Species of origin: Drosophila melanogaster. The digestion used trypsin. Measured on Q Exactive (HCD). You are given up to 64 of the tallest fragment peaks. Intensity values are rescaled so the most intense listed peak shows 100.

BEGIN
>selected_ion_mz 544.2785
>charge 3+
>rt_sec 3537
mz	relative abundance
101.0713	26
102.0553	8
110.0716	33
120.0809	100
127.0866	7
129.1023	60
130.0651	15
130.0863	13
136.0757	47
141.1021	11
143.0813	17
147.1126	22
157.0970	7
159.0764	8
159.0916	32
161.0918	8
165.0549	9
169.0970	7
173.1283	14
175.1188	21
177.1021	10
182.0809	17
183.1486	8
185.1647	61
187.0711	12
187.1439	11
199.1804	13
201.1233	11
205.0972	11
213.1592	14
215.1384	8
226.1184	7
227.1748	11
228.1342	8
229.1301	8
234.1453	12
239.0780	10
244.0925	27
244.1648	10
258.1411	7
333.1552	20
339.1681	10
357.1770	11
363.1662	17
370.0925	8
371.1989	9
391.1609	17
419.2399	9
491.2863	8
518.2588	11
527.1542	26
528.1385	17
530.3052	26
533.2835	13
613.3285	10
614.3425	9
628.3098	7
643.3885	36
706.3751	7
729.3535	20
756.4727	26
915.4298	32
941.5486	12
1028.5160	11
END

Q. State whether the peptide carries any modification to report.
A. No modification to report.

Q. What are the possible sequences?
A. LVDAGFIWTEQHSK, probability 99%

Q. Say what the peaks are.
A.
- immonium Q, 101.0713
- immonium E, 102.0553
- immonium H, 110.0716
- immonium F, 120.0809
- y1-H2O, 129.1023
- y1-NH3, 130.0863
- y1, 147.1126
- immonium W, 159.0916
- y3-H2O++, 177.1021
- a2, 185.1647
- b2, 213.1592
- y2, 234.1453
- internal DAG, 244.0925
- y3, 371.1989
- internal DAGF, 391.1609
- y5, 628.3098
- y6, 729.3535
- y7, 915.4298
- y8, 1028.5160

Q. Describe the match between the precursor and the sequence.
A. The mass error is -0.9 ppm, as the calculated m/z is 544.2790.

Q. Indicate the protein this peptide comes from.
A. 60S ribosomal export protein NMD3 (Nmd3, Q9UB80), residues 104 to 117.

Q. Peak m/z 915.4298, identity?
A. At m/z 915.4298 the ion is y7, which denotes the last 7 residues (WTEQHSK), charge 1+.